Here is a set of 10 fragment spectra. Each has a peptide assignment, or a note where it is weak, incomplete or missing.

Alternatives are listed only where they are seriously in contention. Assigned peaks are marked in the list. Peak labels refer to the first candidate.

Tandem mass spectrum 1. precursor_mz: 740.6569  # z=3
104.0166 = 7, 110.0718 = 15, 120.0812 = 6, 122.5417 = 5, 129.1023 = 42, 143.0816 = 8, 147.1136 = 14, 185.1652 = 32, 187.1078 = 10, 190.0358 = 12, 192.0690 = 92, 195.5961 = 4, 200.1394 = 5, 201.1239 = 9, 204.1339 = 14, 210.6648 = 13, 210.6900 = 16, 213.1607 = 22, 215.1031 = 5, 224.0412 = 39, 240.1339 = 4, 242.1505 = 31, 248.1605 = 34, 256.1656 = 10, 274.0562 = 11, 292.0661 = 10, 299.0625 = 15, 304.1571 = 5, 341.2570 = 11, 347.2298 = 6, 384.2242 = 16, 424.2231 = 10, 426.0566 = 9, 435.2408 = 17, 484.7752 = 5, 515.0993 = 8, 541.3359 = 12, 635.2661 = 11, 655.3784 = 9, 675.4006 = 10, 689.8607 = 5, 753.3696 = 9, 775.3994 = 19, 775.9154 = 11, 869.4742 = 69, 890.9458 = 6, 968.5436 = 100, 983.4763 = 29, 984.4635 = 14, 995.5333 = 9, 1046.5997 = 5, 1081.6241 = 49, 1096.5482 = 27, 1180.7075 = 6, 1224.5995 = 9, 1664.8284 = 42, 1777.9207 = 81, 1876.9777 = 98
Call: unassigned

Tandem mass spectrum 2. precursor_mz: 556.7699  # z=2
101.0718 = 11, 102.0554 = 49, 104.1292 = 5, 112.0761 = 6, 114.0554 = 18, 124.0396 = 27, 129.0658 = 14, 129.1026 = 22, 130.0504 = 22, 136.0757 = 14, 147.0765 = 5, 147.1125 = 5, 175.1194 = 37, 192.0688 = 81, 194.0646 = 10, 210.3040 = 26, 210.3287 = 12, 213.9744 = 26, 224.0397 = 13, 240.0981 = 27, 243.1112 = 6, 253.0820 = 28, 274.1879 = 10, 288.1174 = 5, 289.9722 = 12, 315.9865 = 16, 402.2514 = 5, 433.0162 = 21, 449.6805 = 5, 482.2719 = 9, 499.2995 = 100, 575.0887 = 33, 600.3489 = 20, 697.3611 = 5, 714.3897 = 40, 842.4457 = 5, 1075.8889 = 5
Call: unassigned

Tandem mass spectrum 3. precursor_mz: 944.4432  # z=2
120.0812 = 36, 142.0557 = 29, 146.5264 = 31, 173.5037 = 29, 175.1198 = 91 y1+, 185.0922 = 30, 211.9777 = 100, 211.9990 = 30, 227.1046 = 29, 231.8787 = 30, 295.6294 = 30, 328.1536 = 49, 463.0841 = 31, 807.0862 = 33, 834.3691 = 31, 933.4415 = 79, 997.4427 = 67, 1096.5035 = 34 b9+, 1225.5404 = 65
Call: TQVDHMLRDTLDNC[+71.0371]R
Posterior probability: 0.25

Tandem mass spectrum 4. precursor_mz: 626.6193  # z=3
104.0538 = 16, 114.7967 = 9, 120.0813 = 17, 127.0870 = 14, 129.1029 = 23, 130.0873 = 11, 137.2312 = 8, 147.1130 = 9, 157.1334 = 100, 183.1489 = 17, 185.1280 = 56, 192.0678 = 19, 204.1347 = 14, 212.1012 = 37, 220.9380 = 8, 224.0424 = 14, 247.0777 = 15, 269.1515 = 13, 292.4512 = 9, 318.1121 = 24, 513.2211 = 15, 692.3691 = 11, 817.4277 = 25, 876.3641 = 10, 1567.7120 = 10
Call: unassigned

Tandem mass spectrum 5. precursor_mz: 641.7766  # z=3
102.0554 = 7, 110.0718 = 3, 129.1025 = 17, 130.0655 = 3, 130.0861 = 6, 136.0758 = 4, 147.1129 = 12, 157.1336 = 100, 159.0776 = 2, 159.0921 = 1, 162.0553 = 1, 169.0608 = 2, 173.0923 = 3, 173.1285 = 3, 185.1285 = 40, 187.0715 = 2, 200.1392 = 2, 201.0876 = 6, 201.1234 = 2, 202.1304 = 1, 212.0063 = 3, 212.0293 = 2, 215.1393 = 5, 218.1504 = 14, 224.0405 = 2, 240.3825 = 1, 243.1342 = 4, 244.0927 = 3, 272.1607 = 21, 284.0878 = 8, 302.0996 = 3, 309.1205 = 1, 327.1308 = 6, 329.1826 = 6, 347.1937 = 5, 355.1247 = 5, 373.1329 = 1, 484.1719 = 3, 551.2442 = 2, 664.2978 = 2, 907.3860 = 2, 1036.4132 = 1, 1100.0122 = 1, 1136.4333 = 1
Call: no confident match

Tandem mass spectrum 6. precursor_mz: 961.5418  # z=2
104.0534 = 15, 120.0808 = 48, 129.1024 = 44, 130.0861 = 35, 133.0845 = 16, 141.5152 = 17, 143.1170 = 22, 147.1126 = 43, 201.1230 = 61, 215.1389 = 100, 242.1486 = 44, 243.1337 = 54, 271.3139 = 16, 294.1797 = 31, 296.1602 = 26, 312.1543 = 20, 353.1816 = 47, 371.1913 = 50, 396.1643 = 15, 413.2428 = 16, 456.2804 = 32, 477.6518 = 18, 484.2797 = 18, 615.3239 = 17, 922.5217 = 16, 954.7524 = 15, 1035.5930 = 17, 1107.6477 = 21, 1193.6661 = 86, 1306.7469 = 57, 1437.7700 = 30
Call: unassigned

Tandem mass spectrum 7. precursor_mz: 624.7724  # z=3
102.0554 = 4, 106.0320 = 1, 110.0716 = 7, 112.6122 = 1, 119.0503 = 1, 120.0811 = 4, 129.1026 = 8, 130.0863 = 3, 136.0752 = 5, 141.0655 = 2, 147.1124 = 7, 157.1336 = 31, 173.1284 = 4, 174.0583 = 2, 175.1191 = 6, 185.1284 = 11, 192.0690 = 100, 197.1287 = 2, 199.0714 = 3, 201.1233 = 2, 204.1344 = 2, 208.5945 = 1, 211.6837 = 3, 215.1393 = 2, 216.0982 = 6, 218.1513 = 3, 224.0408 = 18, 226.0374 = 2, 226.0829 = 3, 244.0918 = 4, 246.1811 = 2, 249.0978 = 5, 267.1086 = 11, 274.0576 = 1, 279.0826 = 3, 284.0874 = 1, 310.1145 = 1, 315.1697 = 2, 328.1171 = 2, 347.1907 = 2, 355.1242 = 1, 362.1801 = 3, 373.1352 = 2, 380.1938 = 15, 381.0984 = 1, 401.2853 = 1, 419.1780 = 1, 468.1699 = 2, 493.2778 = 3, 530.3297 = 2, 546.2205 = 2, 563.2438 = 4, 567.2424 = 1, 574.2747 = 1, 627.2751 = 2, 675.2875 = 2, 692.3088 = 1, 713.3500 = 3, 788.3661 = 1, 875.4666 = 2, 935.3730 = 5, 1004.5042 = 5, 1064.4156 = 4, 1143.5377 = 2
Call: unidentified

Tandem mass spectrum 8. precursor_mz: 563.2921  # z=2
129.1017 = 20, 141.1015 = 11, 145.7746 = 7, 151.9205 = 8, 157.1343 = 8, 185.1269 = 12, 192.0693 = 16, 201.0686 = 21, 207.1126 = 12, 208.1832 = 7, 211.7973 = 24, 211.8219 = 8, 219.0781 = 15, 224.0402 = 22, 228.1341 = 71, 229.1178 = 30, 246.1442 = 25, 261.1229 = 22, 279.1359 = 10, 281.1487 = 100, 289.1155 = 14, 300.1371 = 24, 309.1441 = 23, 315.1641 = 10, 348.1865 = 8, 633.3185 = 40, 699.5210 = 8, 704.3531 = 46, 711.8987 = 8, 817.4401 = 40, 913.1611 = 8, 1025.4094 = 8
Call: none found

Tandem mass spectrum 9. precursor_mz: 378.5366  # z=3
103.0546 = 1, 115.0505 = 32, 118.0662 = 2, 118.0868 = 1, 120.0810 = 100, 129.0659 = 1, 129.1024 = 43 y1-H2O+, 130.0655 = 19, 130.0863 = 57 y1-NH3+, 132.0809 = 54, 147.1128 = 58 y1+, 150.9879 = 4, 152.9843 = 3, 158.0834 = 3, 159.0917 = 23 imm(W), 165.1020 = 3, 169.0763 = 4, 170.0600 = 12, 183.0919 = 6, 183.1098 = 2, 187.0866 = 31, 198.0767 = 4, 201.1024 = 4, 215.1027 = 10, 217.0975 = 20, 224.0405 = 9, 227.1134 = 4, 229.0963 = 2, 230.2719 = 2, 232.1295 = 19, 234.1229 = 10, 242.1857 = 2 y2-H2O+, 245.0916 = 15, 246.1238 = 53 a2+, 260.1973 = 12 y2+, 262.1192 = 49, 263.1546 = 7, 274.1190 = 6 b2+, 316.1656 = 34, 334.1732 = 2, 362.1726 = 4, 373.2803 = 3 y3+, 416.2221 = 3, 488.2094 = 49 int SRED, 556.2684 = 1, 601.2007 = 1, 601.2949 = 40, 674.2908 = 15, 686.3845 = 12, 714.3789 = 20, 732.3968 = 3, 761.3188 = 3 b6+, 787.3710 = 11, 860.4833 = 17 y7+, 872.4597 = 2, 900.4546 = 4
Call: SWSREDLLK
Posterior probability: 0.70

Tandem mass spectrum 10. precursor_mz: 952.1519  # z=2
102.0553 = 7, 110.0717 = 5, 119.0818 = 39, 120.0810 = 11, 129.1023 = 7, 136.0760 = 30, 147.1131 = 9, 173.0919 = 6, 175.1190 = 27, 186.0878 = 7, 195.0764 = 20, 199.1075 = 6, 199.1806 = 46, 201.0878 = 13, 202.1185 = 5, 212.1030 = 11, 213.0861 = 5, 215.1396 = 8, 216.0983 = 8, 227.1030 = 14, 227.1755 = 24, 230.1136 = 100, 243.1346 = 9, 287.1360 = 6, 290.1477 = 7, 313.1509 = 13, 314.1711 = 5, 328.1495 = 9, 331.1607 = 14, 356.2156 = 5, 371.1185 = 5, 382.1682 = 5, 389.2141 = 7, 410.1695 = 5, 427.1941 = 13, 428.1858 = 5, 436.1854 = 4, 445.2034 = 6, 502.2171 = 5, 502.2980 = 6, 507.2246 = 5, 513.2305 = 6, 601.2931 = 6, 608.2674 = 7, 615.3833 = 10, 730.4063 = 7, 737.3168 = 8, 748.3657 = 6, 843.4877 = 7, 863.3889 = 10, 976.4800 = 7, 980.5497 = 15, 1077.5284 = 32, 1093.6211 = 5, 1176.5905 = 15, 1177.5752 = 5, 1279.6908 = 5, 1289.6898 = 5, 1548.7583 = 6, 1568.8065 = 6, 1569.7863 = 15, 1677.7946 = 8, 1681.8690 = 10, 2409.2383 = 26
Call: no peptide assigned

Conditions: The sample was prepared from Bacillus subtilis subsp. subtilis str. 168. The proteins were cleaved with trypsin. For these measurements the instrument was Q Exactive.